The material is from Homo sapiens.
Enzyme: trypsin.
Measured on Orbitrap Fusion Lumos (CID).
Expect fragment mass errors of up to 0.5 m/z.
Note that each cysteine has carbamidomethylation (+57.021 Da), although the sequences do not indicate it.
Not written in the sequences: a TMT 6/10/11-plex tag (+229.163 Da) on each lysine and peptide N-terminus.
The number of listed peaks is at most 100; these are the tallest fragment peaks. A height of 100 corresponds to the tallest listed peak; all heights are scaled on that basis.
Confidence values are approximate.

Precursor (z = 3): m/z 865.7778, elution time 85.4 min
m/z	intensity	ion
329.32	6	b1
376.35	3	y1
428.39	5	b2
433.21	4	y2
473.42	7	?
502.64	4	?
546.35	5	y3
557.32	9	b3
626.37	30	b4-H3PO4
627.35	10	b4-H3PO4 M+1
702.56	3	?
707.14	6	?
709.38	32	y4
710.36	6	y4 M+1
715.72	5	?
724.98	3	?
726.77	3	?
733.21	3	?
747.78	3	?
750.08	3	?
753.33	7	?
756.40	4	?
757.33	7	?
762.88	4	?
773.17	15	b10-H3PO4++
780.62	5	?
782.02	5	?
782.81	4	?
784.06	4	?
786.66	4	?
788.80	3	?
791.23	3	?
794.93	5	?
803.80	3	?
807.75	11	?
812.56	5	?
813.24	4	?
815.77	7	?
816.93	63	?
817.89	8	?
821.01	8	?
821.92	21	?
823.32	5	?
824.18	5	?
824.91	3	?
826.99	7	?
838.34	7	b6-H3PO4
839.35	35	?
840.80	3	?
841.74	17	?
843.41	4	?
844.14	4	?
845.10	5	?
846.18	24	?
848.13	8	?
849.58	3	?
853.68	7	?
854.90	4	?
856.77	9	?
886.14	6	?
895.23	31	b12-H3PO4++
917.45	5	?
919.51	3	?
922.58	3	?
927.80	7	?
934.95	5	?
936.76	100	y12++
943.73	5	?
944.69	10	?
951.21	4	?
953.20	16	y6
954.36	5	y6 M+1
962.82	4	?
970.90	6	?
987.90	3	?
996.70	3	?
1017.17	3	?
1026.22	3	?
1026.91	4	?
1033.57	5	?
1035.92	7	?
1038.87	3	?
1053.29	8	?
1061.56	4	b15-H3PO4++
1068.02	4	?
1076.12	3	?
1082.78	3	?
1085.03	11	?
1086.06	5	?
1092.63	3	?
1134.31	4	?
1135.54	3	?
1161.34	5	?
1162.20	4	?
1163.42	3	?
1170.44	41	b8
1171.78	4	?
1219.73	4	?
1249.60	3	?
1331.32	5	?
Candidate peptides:
1. VVES[+79.9663]PDFSKDEDYLGK 65%
2. VVESPDFS[+79.9663]KDEDYLGK 35%